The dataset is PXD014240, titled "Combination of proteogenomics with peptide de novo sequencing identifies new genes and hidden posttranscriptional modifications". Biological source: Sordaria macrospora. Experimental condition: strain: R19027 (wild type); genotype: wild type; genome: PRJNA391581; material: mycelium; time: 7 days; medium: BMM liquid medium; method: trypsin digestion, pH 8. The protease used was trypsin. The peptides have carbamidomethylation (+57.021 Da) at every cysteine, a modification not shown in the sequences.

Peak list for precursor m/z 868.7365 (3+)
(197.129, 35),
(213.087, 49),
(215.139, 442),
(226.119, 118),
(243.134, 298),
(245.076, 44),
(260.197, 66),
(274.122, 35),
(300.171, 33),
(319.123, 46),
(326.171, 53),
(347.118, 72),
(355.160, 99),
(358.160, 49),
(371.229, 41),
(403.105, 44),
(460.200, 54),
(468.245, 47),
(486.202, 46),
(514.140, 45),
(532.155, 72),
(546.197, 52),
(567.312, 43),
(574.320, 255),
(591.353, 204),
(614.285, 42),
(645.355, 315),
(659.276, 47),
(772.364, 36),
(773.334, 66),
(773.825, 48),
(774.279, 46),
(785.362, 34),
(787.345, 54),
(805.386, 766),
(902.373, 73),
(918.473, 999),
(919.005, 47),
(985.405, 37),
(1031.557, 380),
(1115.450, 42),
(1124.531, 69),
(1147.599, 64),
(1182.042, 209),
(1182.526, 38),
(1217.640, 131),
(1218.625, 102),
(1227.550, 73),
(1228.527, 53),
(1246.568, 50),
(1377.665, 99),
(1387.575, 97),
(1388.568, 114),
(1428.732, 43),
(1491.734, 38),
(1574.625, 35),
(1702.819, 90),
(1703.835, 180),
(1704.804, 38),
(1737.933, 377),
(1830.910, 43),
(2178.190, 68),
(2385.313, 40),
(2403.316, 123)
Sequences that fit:
#1 LEDGDDEKPDICWLLCAGQELK 99%
Error: -0.3 ppm; Intensity explained: 67%; Bonds covered: 12 of 21; Protein match: Uncharacterized protein (SMACR_05197, A0A8S8ZSJ1); Taxon: Sordaria macrospora; Neutral mass: 2603.188 Da; Cleavage: one end was not made by the enzyme; Residues whose order the peaks leave open: L1-E2, G4-E7, P9-I11, G18-E20, L21-K22
Fragment ions:
- internal-PD, 213.087
- a(2), 215.139
- b(2), 243.134
- internal-ED, 245.076
- y(2), 260.197
- internal-IC, 274.122
- internal-WL, 300.171
- internal-CW-CO, 319.123
- internal-PDI, 326.171
- internal-CW, 347.118
- b(3), 358.160
- y(3)-H2O, 371.229
- internal-ICW, 460.200
- internal-PDIC, 486.202
- y(5), 574.320
- y(6), 645.355
- b(7), 774.279
- internal-PDICWL, 785.362
- y(7), 805.386
- b(8), 902.373
- y(8), 918.473
- y(9), 1031.557
- y(10), 1217.640
- b(11), 1227.550
- y(11), 1377.665
- b(12), 1387.575
- b(12) iso1, 1388.568
- y(14), 1702.819
- y(14) iso1, 1703.835
- y(15), 1830.910